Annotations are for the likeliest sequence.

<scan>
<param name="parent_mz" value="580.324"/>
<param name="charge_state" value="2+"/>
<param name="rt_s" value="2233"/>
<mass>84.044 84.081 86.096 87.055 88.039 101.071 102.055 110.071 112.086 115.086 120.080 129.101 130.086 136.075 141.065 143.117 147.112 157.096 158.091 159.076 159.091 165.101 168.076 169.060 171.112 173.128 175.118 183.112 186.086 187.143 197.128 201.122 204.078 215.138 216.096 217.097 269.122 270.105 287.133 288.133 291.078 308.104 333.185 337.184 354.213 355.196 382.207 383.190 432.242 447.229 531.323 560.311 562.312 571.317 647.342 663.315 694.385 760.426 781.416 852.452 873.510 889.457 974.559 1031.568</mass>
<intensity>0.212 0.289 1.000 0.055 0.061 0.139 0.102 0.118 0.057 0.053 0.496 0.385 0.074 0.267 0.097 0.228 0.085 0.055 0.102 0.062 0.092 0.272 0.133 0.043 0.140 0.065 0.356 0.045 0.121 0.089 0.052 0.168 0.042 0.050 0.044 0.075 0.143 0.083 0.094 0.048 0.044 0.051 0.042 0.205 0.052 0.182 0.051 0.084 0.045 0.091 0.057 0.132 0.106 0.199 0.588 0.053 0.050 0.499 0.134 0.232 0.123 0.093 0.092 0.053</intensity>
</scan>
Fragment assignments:
ion	m/z
y1	175.12
y3	333.19
y4	447.23
y5	560.31
y6	647.34
y7	760.43
y8	873.51
y9	974.56
y10	1031.57
b2	186.09
b3	287.13
b2-18	168.08
b2-17	169.06
b3-18	269.12
b3-17	270.11
b4-18	382.21
b4-17	383.19
a1	101.07
a2	158.09
prec-18(2+)	571.32
internal GT-18	141.07
internal GT	159.08
internal LS-28	173.13
internal LS-18	183.11
internal TI-28	187.14
internal TI-18	197.13
internal LS	201.12
internal TI	215.14
imm Q-17	84.04
imm L/I	86.10
imm N	87.06
imm R-17	112.09
Candidate: QGTILSLNASR
Match confidence: secure, 99%
Elemental formula: C48H86N16O17
Calculated mass: 1158.6357 Da
Bond coverage: 9 of 10
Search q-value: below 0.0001
Source protein: FHA domain-containing protein (PTTT1_LOCUS54541, A0A8J9SI59)
Location: 183-193
Organism: Phaeodactylum tricornutum
Neutral mass: 1158.633 Da

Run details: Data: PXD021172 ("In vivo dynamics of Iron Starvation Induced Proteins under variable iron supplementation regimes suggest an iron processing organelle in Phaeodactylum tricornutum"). The sample was sourced from Phaeodactylum tricornutum. The sample: material: cells. For digestion, trypsin was used. Instrument of acquisition: Q Exactive Plus.